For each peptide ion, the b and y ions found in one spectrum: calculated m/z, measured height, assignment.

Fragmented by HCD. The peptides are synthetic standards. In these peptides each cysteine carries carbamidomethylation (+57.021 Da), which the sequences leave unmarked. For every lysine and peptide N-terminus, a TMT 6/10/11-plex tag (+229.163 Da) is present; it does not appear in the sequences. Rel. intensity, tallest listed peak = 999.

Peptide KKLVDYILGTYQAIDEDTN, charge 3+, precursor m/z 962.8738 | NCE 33
133.0608 [100] "y1"; 234.1084 [180] "y2";
349.1354 [40] "y3"; 472.8466 [30] "b2(2+)";
478.1780 [30] "y4"; 529.3887 [40] "b3(2+)";
578.9229 [110] "b4(2+)"; 587.4281 [40] "b1";
593.2050 [30] "y5"; 636.4363 [999] "b5(2+)";
706.2890 [20] "y6"; 717.9680 [410] "b6(2+)";
774.5101 [769] "b7(2+)"; 831.0521 [889] "b8(2+)";
859.5628 [420] "b9(2+)"; 910.0867 [729] "b10(2+)";
991.6183 [410] "b11(2+)"; 1055.6476 [709] "b12(2+)";
1057.7700 [20] "b3"; 1091.1661 [649] "b13(2+)";
1147.7081 [130] "b14(2+)"; 1156.8385 [20] "b4";
1205.2217 [150] "b15(2+)"; 1269.7429 [30] "b16(2+)";
1271.8655 [80] "b5"; 1327.2565 [60] "b17(2+)";
1548.0128 [20] "b7"

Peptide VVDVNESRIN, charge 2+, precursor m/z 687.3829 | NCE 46
133.0608 [70] "y1"; 246.1448 [40] "y2";
329.2386 [390] "b1"; 402.2459 [10] "y3";
428.3070 [170] "b2"; 489.2780 [140] "y4";
543.3340 [999] "b3"; 564.8141 [50] "b8(2+)";
618.3206 [20] "y5"; 642.4024 [250] "b4";
732.3635 [20] "y6"; 756.4453 [250] "b5";
831.4319 [140] "y7"; 885.4879 [110] "b6";
972.5200 [60] "b7"; 1045.5272 [30] "y9";
1128.6211 [30] "b8"

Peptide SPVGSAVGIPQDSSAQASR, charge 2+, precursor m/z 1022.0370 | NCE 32
175.1190 [90] "y1"; 262.1510 [20] "y2";
317.2022 [629] "b1"; 333.1881 [30] "y3";
461.2467 [50] "y4"; 513.3234 [180] "b3";
523.7467 [30] "y10(2+)"; 532.2838 [40] "y5";
570.3448 [110] "b4"; 619.3158 [30] "y6";
657.3769 [140] "b5"; 706.3478 [739] "y7";
728.4140 [250] "b6"; 821.3748 [80] "y8";
827.4824 [290] "b7"; 863.9396 [110] "y18(2+)";
884.5039 [380] "b8"; 949.4333 [30] "y9";
997.5880 [719] "b9"; 1046.4861 [999] "y10";
1159.5702 [40] "y11"; 1216.5917 [280] "y12";
1315.6600 [100] "y13"; 1337.7262 [120] "b12";
1386.6971 [60] "y14"; 1473.7292 [30] "y15";
1530.7507 [70] "y16"; 1726.8718 [100] "y18"

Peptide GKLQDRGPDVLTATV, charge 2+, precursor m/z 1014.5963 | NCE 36
219.1339 [40] "y2"; 287.1917 [10] "b1";
607.3745 [30] "b7(2+)"; 644.4496 [60] "b2";
655.9009 [30] "b8(2+)"; 713.4144 [999] "b9(2+)";
757.5336 [40] "b3"; 762.9485 [150] "b10(2+)";
819.4906 [150] "b11(2+)"; 870.0144 [160] "b12(2+)";
905.5330 [150] "b13(2+)"; 956.0568 [90] "b14(2+)";
1000.6191 [200] "b5"; 1028.5735 [220] "y10";
1143.6005 [20] "y11"; 1271.6591 [40] "y12";
1425.8214 [30] "b9"

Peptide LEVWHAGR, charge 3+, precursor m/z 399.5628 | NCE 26
175.1190 [270] "y1"; 220.6219 [669] "y4(2+)";
232.1404 [150] "y2"; 303.1775 [999] "y3";
313.6615 [170] "y5(2+)"; 343.2543 [80] "b1";
363.1957 [60] "y6(2+)"; 427.7170 [20] "y7(2+)";
440.2365 [969] "y4"; 447.7554 [140] "b5(2+)";
472.2969 [679] "b2"; 483.2740 [20] "b6(2+)";
571.3653 [989] "b3"; 626.3157 [200] "y5";
725.3842 [20] "y6"; 757.4446 [400] "b4";
854.4268 [20] "y7"

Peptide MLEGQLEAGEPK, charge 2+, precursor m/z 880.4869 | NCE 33
361.2107 [260] "b1"; 376.2757 [50] "y1";
473.3285 [999] "y2"; 474.2948 [130] "b2";
602.3711 [50] "y3"; 603.3373 [240] "b3";
659.3926 [150] "y4"; 660.3588 [70] "b4";
730.4297 [170] "y5"; 788.4174 [200] "b5";
859.4723 [120] "y6"; 901.5015 [130] "b6";
972.5563 [80] "y7"; 1030.5441 [150] "b7";
1100.6149 [20] "y8"; 1101.5812 [80] "b8";
1157.6364 [100] "y9"; 1158.6027 [80] "b9";
1286.6790 [50] "y10"; 1287.6453 [210] "b10";
1399.7631 [30] "y11"

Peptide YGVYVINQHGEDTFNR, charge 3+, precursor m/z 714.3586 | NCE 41
175.1190 [240] "y1"; 289.1619 [40] "y2";
393.2336 [100] "b1"; 436.2303 [40] "y3";
450.2550 [250] "b2"; 488.2176 [50] "y8(2+)";
537.2780 [390] "y4"; 549.3234 [779] "b3";
652.3049 [110] "y5"; 712.3867 [999] "b4";
781.3475 [60] "y6"; 811.4551 [470] "b5";
838.3690 [410] "y7"; 924.5392 [100] "b6";
975.4279 [120] "y8"; 1038.5822 [70] "b7";
1103.4865 [20] "y9"; 1166.6407 [20] "b8";
1217.5294 [50] "y10"; 1330.6134 [20] "y11"

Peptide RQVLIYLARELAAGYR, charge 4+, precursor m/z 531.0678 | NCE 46
175.1190 [939] "y1"; 193.6393 [300] "b1(2+)";
257.6686 [430] "b2(2+)"; 307.2028 [270] "b3(2+)";
338.1823 [70] "y2"; 363.7448 [639] "b4(2+)";
386.2713 [350] "b1"; 395.2037 [300] "y3";
420.2869 [759] "b5(2+)"; 448.2889 [70] "b9(3+)";
466.2408 [529] "y4"; 468.2565 [80] "y8(2+)";
491.3031 [120] "b10(3+)"; 501.8185 [999] "b6(2+)";
503.7751 [190] "y9(2+)"; 514.3299 [80] "b2";
528.9977 [120] "b11(3+)"; 537.2780 [739] "y5";
552.6768 [140] "b12(3+)"; 558.3605 [460] "b7(2+)";
560.3171 [330] "y10(2+)"; 576.3558 [100] "b13(3+)";
579.3333 [20] "y15(3+)"; 593.8791 [240] "b8(2+)";
595.3630 [140] "b14(3+)"; 613.3983 [120] "b3";
641.8488 [719] "y11(2+)"; 649.7174 [20] "b15(3+)";
650.3621 [440] "y6"; 671.9297 [30] "b9(2+)";
698.3908 [400] "y12(2+)"; 726.4824 [240] "b4";
736.4510 [40] "b10(2+)"; 754.9328 [140] "y13(2+)";
779.4046 [330] "y7"; 792.9930 [50] "b11(2+)";
804.4670 [80] "y14(2+)"; 828.5115 [70] "b12(2+)";
839.5665 [200] "b5"; 868.4963 [50] "y15(2+)";
892.5408 [40] "b14(2+)"; 1002.6298 [130] "b6";
1115.7139 [30] "b7"